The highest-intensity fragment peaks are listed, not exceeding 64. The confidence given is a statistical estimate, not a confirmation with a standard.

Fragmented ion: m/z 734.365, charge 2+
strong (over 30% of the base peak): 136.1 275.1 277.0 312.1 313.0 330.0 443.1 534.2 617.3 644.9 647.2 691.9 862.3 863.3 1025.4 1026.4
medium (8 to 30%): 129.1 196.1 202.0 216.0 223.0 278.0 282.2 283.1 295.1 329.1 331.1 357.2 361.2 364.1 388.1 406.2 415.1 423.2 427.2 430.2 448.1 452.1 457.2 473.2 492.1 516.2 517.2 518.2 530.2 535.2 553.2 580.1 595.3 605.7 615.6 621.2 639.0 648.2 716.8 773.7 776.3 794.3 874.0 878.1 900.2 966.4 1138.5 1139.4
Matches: {"NSQLYSQIQMGAK": "99%"}
Calculated mass: 1466.7188 Da
Explained intensity: 51%
Cleavages seen: 8 of 12
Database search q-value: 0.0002
Species: Trichodesmium erythraeum
Precursor neutral mass: 1466.715 Da
Fragment annotation: {"imm Y": 136.1, "b2": 202.0, "y3": 275.1, "b3-H2O": 312.1, "b3-NH3": 313.0, "b3": 330.0, "y4-H2O or y7++": 388.1, "y4": 406.2, "a4": 415.1, "b4": 443.1, "y5-H2O": 516.2, "y5": 534.2, "y5 isotope": 535.2, "y6": 647.2, "y6 isotope": 648.2, "y8": 862.3, "y8 isotope": 863.3, "y9": 1025.4, "y9 isotope": 1026.4, "y10": 1138.5, "y10 isotope": 1139.4}

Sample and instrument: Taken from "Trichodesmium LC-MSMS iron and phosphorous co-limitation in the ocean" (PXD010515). Source species: Trichodesmium erythraeum IMS101. Recorded for this sample: strain: IMS101. Cleaved with trypsin. Recorded on Orbitrap Fusion. MS2 resolution: low (0.5 m/z tolerance).